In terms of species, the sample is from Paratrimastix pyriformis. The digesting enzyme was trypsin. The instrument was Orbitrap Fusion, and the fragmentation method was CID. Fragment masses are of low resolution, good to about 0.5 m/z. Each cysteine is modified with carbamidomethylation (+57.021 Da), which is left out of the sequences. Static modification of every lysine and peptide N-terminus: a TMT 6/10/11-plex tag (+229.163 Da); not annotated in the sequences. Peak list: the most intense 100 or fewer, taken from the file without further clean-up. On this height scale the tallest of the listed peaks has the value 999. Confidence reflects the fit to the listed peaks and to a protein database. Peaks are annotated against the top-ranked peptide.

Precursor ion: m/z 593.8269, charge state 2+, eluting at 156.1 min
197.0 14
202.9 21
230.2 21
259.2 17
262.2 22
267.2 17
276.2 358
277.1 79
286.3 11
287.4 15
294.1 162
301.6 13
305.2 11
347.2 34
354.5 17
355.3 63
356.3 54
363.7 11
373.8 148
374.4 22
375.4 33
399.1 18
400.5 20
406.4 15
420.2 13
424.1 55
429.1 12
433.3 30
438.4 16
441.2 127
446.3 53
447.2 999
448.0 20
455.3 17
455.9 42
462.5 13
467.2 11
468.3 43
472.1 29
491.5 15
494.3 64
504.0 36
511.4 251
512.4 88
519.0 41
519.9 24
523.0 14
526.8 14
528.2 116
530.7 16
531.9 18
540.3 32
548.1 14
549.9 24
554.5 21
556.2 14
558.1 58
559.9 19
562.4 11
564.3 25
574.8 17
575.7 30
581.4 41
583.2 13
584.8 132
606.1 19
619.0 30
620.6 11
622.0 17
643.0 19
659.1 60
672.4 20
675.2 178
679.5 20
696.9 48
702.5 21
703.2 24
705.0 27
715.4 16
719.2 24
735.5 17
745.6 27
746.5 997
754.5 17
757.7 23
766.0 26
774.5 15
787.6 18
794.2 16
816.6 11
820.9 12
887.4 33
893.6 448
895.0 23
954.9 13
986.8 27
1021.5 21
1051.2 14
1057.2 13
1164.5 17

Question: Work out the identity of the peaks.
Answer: [(294.1, "y2"), (441.2, "y3"), (528.2, "b4"), (675.2, "b5"), (746.5, "b6"), (893.6, "b7"), (1021.5, "b8"), (276.2, "y2-H2O"), (424.1, "y3-NH3"), (584.8, "prec-H2O++")]

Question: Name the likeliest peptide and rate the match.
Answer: {"AVGAFAFQF": "99%"}

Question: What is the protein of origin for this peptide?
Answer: ATP-dependent RNA helicase DEAH13 (PAPYR_4964, A0ABQ8UIW9), residues 1116 to 1124.